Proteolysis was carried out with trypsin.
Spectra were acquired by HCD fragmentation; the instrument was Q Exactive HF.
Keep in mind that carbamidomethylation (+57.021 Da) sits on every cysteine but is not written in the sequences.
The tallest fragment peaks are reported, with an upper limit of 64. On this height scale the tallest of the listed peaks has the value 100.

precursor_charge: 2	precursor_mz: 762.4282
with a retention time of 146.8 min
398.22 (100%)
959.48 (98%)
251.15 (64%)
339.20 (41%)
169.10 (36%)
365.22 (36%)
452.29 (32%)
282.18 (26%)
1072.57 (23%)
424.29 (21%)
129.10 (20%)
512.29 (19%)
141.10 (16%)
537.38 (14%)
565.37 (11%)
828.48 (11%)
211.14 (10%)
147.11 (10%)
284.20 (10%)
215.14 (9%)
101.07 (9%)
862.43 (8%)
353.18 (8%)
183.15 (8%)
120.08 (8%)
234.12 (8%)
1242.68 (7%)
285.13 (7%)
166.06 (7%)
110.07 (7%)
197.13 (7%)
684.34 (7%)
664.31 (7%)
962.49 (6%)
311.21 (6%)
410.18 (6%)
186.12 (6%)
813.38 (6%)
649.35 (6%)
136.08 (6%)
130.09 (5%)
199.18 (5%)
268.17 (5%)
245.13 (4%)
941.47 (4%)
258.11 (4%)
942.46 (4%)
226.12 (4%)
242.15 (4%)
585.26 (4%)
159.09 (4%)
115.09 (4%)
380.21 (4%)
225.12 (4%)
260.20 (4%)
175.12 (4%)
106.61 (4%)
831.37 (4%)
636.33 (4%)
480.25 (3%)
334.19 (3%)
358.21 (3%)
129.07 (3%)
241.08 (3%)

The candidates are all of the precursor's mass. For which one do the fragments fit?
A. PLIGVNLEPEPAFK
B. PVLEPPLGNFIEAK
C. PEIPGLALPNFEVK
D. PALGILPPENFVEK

D: PALGILPPENFVEK.

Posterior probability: 0.99
Assignments:
y1: 147.11
y5: 636.33
y7: 862.43
y8: 959.48
y8++: 480.25
y9: 1072.57
y11: 1242.68
b2: 169.10
b3: 282.18
b4: 339.20
b5: 452.29
b6: 565.37
y1-H2O: 129.10
y1-NH3: 130.09
y8-H2O: 941.47
y8-NH3: 942.46
a2: 141.10
a4: 311.21
a5: 424.29
a6: 537.38
LP-CO internal: 183.15
LP internal: 211.14
ALG internal: 242.15
LGI internal: 284.20
PPENF internal: 585.26
PPENFV internal: 684.34
imm. F: 120.08